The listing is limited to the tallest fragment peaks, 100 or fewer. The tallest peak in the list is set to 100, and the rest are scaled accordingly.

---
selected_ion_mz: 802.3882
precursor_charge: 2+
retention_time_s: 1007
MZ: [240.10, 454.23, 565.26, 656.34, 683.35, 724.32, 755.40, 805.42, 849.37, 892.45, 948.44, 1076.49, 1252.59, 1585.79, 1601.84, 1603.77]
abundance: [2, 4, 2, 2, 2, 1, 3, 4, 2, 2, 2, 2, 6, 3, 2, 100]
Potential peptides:
1) (pyro)-QQITEEHVQAYFK [0.99]
Modified residues: cyclisation to pyroglutamate on the N-terminus
Molecular formula: C73H106N18O23
Calculated mass: 1602.7678 Da
Precursor mass error: -3.7 ppm
Species: Akkermansia muciniphila
Neutral mass: 1602.762 Da
Order not shown by the fragments: Q1-Q2, I3-T4, A10-K13
Fragment assignments: y5 at 656.34; y6 at 755.40; y7 at 892.45; b2 at 240.10; b4 at 454.23; b7 at 849.37; b8 at 948.44; b9 at 1076.49; b5-H2O at 565.26; precursor at 1603.77

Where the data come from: Sample organism: Akkermansia muciniphila ATCC BAA-835. Recorded for this sample: strain: ATCC BAA-835; treatment: monoculture; medium: BHI base medium; material: cell pellet; time: 24 h. Enzyme: trypsin. The mass spectrometer was timsTOF Pro.